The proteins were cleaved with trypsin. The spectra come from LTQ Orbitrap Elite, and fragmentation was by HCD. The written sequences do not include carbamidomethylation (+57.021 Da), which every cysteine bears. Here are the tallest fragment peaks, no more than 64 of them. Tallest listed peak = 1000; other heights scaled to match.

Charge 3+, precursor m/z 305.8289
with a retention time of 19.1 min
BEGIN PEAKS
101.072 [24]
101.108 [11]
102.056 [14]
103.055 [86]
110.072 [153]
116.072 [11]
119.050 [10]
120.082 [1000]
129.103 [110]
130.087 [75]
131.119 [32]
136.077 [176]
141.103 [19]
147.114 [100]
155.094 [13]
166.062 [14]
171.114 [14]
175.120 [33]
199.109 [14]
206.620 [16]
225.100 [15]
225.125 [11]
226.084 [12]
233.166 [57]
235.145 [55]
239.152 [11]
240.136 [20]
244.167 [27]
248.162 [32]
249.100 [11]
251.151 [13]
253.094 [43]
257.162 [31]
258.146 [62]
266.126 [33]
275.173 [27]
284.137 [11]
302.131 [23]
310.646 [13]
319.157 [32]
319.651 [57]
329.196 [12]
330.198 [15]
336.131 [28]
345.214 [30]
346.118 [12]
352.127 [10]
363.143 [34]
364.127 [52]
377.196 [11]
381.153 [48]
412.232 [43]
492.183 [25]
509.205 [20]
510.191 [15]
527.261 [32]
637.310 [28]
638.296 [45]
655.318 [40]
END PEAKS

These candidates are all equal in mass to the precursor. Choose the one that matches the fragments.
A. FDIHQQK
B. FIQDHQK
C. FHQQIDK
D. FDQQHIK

Choice B, FIQDHQK. The b and y ion matches total 2 for A, 6 for B, 1 for C and 1 for D.

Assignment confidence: 0.99
Peak labels:
* 101.072 = imm(Q)
* 101.108 = imm(K)
* 110.072 = imm(H)
* 120.082 = imm(F)
* 129.103 = y1-18
* 130.087 = y1-17
* 147.114 = y1
* 206.620 = y3^2
* 225.100 = int. DH-28
* 233.166 = a2
* 253.094 = int. DH
* 257.162 = y2-18
* 258.146 = y2-17
* 266.126 = int. HQ
* 275.173 = y2
* 319.157 = y5-18^2
* 319.651 = y5-17^2
* 381.153 = int. QDH
* 412.232 = y3
* 527.261 = y4
* 637.310 = y5-18
* 638.296 = y5-17
* 655.318 = y5